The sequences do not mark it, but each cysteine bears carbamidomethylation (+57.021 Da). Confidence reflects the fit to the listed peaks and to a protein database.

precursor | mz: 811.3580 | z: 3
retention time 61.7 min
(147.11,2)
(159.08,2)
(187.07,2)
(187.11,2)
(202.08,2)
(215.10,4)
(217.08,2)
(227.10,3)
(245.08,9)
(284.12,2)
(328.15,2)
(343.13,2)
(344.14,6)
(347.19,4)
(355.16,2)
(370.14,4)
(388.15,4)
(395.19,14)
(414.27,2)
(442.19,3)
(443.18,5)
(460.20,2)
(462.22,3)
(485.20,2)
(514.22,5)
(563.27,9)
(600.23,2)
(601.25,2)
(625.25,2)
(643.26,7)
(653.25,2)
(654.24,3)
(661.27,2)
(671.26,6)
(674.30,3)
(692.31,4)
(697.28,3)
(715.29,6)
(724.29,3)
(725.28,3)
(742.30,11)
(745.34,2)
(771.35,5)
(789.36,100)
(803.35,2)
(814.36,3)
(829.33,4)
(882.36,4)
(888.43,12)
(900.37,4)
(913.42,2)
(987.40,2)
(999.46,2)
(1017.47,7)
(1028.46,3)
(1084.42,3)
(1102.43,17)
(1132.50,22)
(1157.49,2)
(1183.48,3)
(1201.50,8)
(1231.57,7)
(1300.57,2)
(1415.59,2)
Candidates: {"ADSNPDAASASDVVDEVPETDAEK": "secure"}
Modifications: none; Elemental formula: C98H154N26O46; Share of listed intensity explained: 91%; Bond coverage: 20 of 23; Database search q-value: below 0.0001; Species: Pisum sativum; Precursor neutral mass: 2431.052 Da
What each peak is: 789.36: y7, 1132.50: y10, 1102.43: b12, 395.19: y7++, 888.43: y8, 742.30: b8, 563.27: y5, 245.08: DE internal, 1201.50: b13, 1231.57: y11, 1017.47: y9, 643.26: PETDAE internal, 344.14: VDE internal, 671.26: b7, 443.18: PETD internal, 514.22: PETDA internal, 771.35: y7-H2O, 829.33: b9, 388.15: b4, 692.31: y6, 347.19: y3, 882.36: b10-H2O, 900.37: b10, 370.14: b4-H2O, 215.10: DV internal, 725.28: b8-NH3, 1183.48: b13-H2O, 674.30: y6-H2O, 462.22: y4, 442.19: PDAAS internal, 227.10: PE internal, 654.24: b7-NH3, 724.29: b8-H2O, 1084.42: b12-H2O, 600.23: b6, 217.08: TD internal, 355.16: PDAA internal, 653.25: b7-H2O, 187.11: DV-CO internal, 284.12: PDA internal, 1300.57: b14, 147.11: y1, 187.07: b2, 328.15: PET internal, 202.08: SN internal, 999.46: y9-H2O, 987.40: b11, 159.08: a2, 1415.59: b15, 485.20: b5

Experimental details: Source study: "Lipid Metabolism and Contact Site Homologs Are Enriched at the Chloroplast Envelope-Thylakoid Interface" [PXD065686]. Material from Lathyrus oleraceus was analysed. Sample conditions: material: chloroplast membrane fraction; extract: sucrose gradient membrane fraction, in-gel tryptic digest. The proteins underwent trypsin digestion. The measurements were made on Orbitrap Eclipse.